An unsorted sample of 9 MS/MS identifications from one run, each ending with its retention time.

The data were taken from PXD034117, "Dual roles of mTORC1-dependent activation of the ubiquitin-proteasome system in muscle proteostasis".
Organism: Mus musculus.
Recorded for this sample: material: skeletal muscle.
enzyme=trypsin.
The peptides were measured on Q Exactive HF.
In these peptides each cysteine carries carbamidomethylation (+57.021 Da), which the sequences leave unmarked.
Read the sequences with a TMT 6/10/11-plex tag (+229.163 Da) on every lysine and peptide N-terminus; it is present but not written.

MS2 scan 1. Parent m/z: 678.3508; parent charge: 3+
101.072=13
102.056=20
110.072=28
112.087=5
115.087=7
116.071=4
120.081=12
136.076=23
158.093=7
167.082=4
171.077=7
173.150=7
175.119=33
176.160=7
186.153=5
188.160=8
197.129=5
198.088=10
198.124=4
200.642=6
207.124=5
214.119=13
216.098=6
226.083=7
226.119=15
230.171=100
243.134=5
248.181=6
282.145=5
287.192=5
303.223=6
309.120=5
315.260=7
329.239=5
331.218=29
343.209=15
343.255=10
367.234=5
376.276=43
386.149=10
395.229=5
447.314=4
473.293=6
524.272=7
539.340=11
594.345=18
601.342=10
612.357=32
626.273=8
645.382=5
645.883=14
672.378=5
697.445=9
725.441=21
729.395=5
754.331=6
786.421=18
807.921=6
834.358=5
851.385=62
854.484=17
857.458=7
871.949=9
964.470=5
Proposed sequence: TPPSLENTLPQCYQR 0.99
Peak assignments: {"y1": 175.119, "y4": 626.273, "y5": 754.331, "y6": 851.385, "y7": 964.470, "b1": 331.218, "b4": 612.357, "b5": 725.441, "b6": 854.484, "y1-NH3": 158.093, "y6-NH3": 834.358, "b4-H2O": 594.345, "a1": 303.223, "a5": 697.445, "int(PPS)": 282.145, "int(PQC)": 386.149, "int(PPSL)": 395.229, "int(PPSLE)": 524.272, "immonium Q": 101.072, "immonium E": 102.056, "immonium R-NH3": 112.087, "immonium Y": 136.076, "intact tag": 230.171}
Eluted at 52.2 min

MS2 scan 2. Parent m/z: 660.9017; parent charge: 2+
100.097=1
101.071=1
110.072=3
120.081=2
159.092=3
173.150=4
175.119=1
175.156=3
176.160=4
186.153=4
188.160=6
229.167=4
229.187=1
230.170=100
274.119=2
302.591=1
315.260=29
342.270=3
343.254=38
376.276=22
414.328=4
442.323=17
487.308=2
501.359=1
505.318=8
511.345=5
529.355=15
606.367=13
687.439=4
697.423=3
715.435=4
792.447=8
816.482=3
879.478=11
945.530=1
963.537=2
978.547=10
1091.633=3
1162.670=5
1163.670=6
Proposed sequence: IVSWTEK 0.99
Peak assignments: {"y1": 376.276, "y2": 505.318, "y3": 606.367, "y4": 792.447, "y5": 879.478, "y6": 978.547, "b1": 343.254, "b2": 442.323, "b3": 529.355, "b4": 715.435, "b5": 816.482, "b6": 945.530, "y2-H2O": 487.308, "b3-H2O": 511.345, "b4-H2O": 697.423, "a1": 315.260, "a2": 414.328, "a3": 501.359, "a4": 687.439, "int(SW)": 274.119, "immonium W": 159.092, "intact tag": 230.170}
Eluted at 52.6 min

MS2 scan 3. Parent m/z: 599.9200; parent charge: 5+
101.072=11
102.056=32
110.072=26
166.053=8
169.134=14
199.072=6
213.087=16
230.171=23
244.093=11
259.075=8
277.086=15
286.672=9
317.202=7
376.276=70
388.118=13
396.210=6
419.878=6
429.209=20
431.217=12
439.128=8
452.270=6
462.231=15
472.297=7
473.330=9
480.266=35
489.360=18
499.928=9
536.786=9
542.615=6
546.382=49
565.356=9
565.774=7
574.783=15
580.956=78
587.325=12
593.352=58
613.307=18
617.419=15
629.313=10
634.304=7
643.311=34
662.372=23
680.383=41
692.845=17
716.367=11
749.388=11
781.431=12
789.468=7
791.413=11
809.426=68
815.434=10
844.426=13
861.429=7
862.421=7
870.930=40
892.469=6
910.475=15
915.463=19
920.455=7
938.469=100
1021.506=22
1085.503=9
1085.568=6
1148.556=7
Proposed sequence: RADSSDWTHVLQDPVAAGAGDAGLK 0.99
Peak assignments: {"y1": 376.276, "y2": 489.360, "y3": 546.382, "y4": 617.419, "y6": 789.468, "b3++": 286.672, "b6": 861.429, "b6++": 431.217, "b8": 1148.556, "b8++": 574.783, "b9++": 643.311, "b9+++": 429.209, "b10++": 692.845, "b10+++": 462.231, "b11++": 749.388, "b11+++": 499.928, "b12+++": 542.615, "b13++": 870.930, "b13+++": 580.956, "b14+++": 613.307, "b8-H2O++": 565.774, "b9-H2O++": 634.304, "b13-NH3++": 862.421, "int(DP)": 213.087, "int(QD)": 244.093, "immonium Q": 101.072, "immonium H": 110.072, "intact tag": 230.171}
Eluted at 65.4 min

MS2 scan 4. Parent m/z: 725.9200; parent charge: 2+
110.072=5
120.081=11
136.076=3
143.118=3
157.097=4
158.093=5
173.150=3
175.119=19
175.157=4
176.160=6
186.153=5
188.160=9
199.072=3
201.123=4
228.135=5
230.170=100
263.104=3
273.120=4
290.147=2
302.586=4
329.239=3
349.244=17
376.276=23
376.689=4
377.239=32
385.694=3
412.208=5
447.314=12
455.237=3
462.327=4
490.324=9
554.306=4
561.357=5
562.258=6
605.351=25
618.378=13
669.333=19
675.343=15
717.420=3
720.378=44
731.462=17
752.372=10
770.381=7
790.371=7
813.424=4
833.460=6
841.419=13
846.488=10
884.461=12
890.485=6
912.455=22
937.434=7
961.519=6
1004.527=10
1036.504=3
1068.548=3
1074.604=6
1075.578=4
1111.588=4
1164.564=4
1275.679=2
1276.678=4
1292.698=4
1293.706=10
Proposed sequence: FLDDLGNAK 0.99
Peak assignments: {"y1": 376.276, "y2": 447.314, "y3": 561.357, "y4": 618.378, "y5": 731.462, "y6": 846.488, "y7": 961.519, "y8": 1074.604, "b1": 377.239, "b2": 490.324, "b3": 605.351, "b4": 720.378, "b5": 833.460, "b6": 890.485, "b7": 1004.527, "a1": 349.244, "a2": 462.327, "immonium F": 120.081, "intact tag": 230.170}
Eluted at 63.4 min

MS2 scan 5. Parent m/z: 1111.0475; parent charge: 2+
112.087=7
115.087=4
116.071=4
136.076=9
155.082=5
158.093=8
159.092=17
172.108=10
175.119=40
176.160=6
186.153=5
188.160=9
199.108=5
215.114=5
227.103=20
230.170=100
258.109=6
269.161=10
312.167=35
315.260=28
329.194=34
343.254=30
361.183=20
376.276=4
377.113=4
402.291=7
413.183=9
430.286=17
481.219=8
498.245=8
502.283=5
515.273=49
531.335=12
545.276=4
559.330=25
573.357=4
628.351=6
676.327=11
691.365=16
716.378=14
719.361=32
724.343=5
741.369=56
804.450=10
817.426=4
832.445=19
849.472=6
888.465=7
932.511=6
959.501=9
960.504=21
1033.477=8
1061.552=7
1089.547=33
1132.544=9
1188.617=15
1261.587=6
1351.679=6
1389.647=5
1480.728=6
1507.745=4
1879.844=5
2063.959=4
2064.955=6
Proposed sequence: LSECLQEVYEPEWPGR 0.99
Peak assignments: {"y1": 175.119, "y3": 329.194, "y4": 515.273, "y6": 741.369, "y8": 1033.477, "y9": 1132.544, "y10": 1261.587, "y11": 1389.647, "b1": 343.254, "b2": 430.286, "b3": 559.330, "b4": 719.361, "b5": 832.445, "b6": 960.504, "b7": 1089.547, "b8": 1188.617, "b9": 1351.679, "b10": 1480.728, "y1-NH3": 158.093, "y2-NH3": 215.114, "y3-NH3": 312.167, "y4-NH3": 498.245, "y6-NH3": 724.343, "a1": 315.260, "a2": 402.291, "a3": 531.335, "a4": 691.365, "a5": 804.450, "a6": 932.511, "a7": 1061.552, "int(PG)": 155.082, "int(EP-CO)": 199.108, "int(EP)": 227.103, "int(QE)": 258.109, "int(SEC)": 377.113, "int(PEW)": 413.183, "immonium R-NH3": 112.087, "immonium Y": 136.076, "immonium W": 159.092, "intact tag": 230.170}
Likely also present: GTGGVDTAAVGAVFDISNADR (2+, m/z 1111.57): y3 361.183, b4 502.283, b6 716.378, b7 817.426, b8 888.465, b9 959.501
Eluted at 73.4 min

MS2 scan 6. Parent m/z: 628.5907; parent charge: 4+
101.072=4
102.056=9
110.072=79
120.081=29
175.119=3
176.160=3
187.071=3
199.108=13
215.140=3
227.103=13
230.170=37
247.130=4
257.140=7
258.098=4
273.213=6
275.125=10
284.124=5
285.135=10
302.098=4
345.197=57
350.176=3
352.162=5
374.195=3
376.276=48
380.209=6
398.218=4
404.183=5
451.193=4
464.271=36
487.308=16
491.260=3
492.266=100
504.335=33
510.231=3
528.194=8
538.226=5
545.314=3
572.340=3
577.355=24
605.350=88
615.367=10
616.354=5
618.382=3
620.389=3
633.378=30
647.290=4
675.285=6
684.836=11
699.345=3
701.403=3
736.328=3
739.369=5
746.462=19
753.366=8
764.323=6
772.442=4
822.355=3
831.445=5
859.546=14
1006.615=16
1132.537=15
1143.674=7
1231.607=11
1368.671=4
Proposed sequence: DFLPEGEDVHHFLLEQK 0.99
Peak assignments: {"y1": 376.276, "y2": 504.335, "y3": 633.378, "y4": 746.462, "y5": 859.546, "y6": 1006.615, "y7": 1143.674, "y7++": 572.340, "b1": 345.197, "b2": 492.266, "b3": 605.350, "b5": 831.445, "b8": 1132.537, "b9": 1231.607, "b10": 1368.671, "b10++": 684.836, "b11++": 753.366, "y2-NH3": 487.308, "y3-H2O": 615.367, "y3-NH3": 616.354, "a2": 464.271, "a3": 577.355, "int(EG)": 187.071, "int(PE-CO)": 199.108, "int(PE)": 227.103, "int(HH-CO)": 247.130, "int(HF-CO)": 257.140, "int(HH)": 275.125, "int(PEG)": 284.124, "int(HF)": 285.135, "int(GED)": 302.098, "int(DVH)": 352.162, "int(VHH)": 374.195, "int(HFL)": 398.218, "int(PEGED)": 528.194, "immonium Q": 101.072, "immonium E": 102.056, "immonium H": 110.072, "immonium F": 120.081, "intact tag": 230.170}
Eluted at 68.9 min

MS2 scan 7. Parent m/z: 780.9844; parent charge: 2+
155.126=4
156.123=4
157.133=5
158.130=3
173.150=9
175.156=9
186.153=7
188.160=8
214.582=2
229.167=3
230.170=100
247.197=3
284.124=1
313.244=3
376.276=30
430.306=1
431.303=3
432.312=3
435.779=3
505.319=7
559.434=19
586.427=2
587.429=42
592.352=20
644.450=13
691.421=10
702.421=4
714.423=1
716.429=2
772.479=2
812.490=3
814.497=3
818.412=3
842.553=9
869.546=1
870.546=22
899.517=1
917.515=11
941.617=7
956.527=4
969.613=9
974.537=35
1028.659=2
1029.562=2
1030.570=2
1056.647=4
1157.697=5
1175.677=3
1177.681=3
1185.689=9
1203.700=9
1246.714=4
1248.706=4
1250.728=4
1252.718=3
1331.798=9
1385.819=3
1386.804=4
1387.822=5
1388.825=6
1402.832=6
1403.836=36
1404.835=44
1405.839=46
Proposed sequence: KGPEVSEK 0.99
Peak assignments: {"y1": 376.276, "y2": 505.319, "y3": 592.352, "y4": 691.421, "y6": 917.515, "y7": 974.537, "b1": 587.429, "b2": 644.450, "b4": 870.546, "b4++": 435.779, "b5": 969.613, "b6": 1056.647, "b7": 1185.689, "y7-H2O": 956.527, "a1": 559.434, "a4": 842.553, "a5": 941.617, "a7": 1157.697, "int(GPE)": 284.124, "intact tag": 230.170}
Eluted at 24.7 min

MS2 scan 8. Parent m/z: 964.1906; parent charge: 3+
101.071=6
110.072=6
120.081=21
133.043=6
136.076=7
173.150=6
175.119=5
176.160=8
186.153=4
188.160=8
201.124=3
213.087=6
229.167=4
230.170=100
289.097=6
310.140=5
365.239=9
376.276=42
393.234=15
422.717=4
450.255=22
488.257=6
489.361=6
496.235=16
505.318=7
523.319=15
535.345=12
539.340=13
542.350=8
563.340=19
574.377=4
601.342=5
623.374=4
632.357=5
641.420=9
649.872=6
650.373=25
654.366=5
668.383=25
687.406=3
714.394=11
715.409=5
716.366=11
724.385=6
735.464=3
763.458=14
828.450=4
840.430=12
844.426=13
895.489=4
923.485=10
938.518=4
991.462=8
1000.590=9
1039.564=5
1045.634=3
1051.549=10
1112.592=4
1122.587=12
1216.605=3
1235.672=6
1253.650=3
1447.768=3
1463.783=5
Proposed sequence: YGISLCQAILDETKGDYEK 0.99
Peak assignments: {"y1": 376.276, "y2": 505.318, "y3": 668.383, "y5": 840.430, "y7++": 649.872, "y8++": 714.394, "y10++": 828.450, "b1": 393.234, "b2": 450.255, "b3": 563.340, "b4": 650.373, "b5": 763.458, "b6": 923.485, "b7": 1051.549, "b8": 1122.587, "b9": 1235.672, "b11": 1463.783, "y15-NH3++": 1112.592, "b4-H2O": 632.357, "a1": 365.239, "a3": 535.345, "a5": 735.464, "a6": 895.489, "int(IS)": 201.124, "int(CQ)": 289.097, "immonium Q": 101.071, "immonium C(cam)": 133.043, "immonium Y": 136.076, "intact tag": 230.170}
Eluted at 81.0 min

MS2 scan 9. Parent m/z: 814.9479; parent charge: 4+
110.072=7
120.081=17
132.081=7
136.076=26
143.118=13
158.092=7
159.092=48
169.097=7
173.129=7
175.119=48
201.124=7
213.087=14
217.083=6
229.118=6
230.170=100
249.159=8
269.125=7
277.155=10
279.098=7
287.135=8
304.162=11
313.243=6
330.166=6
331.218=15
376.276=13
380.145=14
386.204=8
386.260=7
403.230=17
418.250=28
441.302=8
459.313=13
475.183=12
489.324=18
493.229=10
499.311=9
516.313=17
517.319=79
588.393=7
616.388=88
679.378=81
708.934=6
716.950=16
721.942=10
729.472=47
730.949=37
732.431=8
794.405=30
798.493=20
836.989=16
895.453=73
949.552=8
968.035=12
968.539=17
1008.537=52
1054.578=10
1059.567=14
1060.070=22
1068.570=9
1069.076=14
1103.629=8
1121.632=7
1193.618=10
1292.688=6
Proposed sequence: TSVVLSWTKPDFDGGSIITDYLVER 0.99
Peak assignments: {"y1": 175.119, "y2": 304.162, "y3": 403.230, "y4": 516.313, "y5": 679.378, "y6": 794.405, "y7": 895.453, "y8": 1008.537, "b1": 331.218, "b2": 418.250, "b3": 517.319, "b4": 616.388, "b5": 729.472, "b8": 1103.629, "b9++": 730.949, "b11++": 836.989, "b13++": 968.035, "b16++": 1068.570, "y1-NH3": 158.092, "y2-NH3": 287.135, "y3-NH3": 386.204, "b3-H2O": 499.311, "b6-H2O": 798.493, "b9-H2O++": 721.942, "b16-H2O++": 1059.567, "a3": 489.324, "a4": 588.393, "int(LS-CO)": 173.129, "int(LS)": 201.124, "int(PD)": 213.087, "int(TD)": 217.083, "int(VE)": 229.118, "int(YL-CO)": 249.159, "int(YL)": 277.155, "int(DY)": 279.098, "int(ITD)": 330.166, "int(TDY)": 380.145, "int(TK-H2O)": 441.302, "int(TK)": 459.313, "int(PDFD)": 475.183, "int(ITDY)": 493.229, "immonium F": 120.081, "immonium Y": 136.076, "immonium W": 159.092, "intact tag": 230.170, "b13++ iso1": 968.539, "b16-H2O++ iso1": 1060.070, "b16++ iso1": 1069.076}
Eluted at 90.0 min